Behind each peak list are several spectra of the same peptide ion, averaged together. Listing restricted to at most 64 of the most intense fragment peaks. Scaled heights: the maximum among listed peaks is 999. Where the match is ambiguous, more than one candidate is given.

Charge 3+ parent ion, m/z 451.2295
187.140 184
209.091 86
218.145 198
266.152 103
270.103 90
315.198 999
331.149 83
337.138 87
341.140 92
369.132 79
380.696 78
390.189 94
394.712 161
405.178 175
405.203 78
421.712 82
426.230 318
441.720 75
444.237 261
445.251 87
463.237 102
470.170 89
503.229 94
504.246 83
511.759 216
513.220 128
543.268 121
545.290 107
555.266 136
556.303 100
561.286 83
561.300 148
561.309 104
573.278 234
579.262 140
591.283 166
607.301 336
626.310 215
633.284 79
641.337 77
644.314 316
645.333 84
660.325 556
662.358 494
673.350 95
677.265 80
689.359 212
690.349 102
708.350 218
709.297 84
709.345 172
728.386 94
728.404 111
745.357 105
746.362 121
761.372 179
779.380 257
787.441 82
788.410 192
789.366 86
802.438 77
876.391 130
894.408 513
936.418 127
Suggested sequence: TLDKDATYEPAK
P(correct): 99%
Not ruled out: none found
Theoretical neutral mass: 1350.6667 Da
Marked peaks:
  315.198 y(3)
  894.408 y(8)
  607.301 y(5)
  426.230 y(4)-H2O
  644.314 b(6)
  444.237 y(4)
  779.380 y(7)
  573.278 b(5)
  708.350 y(6)
  511.759 y(9)^2
  626.310 b(6)-H2O
  218.145 y(2)
  187.140 a(2)
  761.372 y(7)-H2O
  709.345 y(6) M+1
  555.266 b(5)-H2O
  876.391 y(8)-H2O
  545.290 a(5)
  745.357 b(7)
  690.349 y(6)-H2O
  390.189 y(7)^2
  503.229 y(9)-NH3^2

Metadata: Sampled organism(s): Zea mays. Fragmentation technique: CID.